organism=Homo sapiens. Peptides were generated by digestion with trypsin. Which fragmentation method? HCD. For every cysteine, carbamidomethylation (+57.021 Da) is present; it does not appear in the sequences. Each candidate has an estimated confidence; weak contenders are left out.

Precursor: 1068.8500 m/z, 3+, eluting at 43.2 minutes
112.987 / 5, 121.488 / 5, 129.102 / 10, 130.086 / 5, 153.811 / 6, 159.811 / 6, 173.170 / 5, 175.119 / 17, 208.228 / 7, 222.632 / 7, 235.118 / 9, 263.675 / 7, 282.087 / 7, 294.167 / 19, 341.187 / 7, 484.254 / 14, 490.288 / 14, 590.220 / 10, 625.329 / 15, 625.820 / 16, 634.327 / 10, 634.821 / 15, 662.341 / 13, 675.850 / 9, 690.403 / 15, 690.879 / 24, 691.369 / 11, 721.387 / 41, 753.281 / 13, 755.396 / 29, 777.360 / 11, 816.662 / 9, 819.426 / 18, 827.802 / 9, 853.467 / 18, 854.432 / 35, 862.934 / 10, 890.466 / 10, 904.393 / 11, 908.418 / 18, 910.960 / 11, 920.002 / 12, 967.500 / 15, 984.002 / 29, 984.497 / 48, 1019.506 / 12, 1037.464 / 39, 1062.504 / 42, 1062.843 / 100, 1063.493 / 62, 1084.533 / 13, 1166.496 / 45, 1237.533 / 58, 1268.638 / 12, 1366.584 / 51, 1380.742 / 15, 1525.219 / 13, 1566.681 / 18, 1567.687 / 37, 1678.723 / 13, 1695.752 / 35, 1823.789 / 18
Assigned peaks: 175.119: y1, 235.118: int. HP, 294.167: b2, 484.254: b8++, 490.288: b4, 625.329: b11-H2O++, 625.820: b11-NH3++, 634.327: b11++, 662.341: y5, 690.403: b6, 690.879: b12++, 777.360: y6, 819.426: b14++, 853.467: b7, 854.432: b15-NH3++, 862.934: b15++, 908.418: y7, 910.960: b16-NH3++, 967.500: b8, 984.002: b17++, 984.497: b17++ M+1, 1019.506: b18++, 1037.464: y8, 1062.504: precursor-H2O+++, 1062.843: precursor-NH3+++, 1166.496: y9, 1237.533: y10, 1366.584: y11, 1380.742: b12, 1566.681: y13, 1567.687: y13 M+1, 1678.723: y14-NH3, 1695.752: y14, 1823.789: y15
Candidate: RHPVTVYNVSNLQESLEAEEMDEETKR via the M+1 peak
Posterior probability: 90%
PTMs: none; Molecular formula: C134H215N39O50S; Calculated monoisotopic mass: 3202.5201 Da; Bonds covered: 18 of 26; Measured neutral mass: 3203.528 Da (M+1 peak); Order not fixed by the main ion series: R1-H2, P3-V4, T5-V6, V9-N11, E23-K26